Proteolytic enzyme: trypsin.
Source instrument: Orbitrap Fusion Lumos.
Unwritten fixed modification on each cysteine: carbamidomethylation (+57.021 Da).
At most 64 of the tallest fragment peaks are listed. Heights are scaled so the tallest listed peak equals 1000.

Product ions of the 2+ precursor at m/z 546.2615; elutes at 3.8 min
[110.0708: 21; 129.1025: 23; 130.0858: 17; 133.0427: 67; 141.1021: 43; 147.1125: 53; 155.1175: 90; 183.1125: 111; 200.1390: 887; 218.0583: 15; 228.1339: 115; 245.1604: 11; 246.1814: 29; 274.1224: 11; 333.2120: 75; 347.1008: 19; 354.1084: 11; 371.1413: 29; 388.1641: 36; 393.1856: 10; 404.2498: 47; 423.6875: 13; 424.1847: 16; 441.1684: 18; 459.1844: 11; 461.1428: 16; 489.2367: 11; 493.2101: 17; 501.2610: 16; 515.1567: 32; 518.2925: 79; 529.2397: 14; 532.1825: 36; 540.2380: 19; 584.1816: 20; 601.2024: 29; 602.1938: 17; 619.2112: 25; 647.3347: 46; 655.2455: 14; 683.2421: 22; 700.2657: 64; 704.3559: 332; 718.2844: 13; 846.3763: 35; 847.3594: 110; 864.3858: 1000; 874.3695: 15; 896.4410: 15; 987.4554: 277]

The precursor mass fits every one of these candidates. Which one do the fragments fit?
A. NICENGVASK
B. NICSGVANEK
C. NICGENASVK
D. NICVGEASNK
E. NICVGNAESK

Answer: C
Matching b and y ions: 7 for A, 6 for B, 11 for C, 6 for D and 6 for E.

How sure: secure
Fragment matches:
mz,ion
864.3858,y8
200.1390,a2
704.3559,y7
228.1339,b2
847.3594,y8-NH3
518.2925,y5
333.2120,y3
133.0427,C(cam) immonium
147.1125,y1
404.2498,y4
647.3347,y6
388.1641,b3
846.3763,y8-H2O
371.1413,b3-NH3
246.1814,y2
129.1025,y1-H2O
347.1008,int CGE
130.0858,y1-NH3
461.1428,int CGEN
424.1847,y8-NH3^2
501.2610,y5-NH3
218.0583,int CG
423.6875,y8-H2O^2
274.1224,int IC
489.2367,y9^2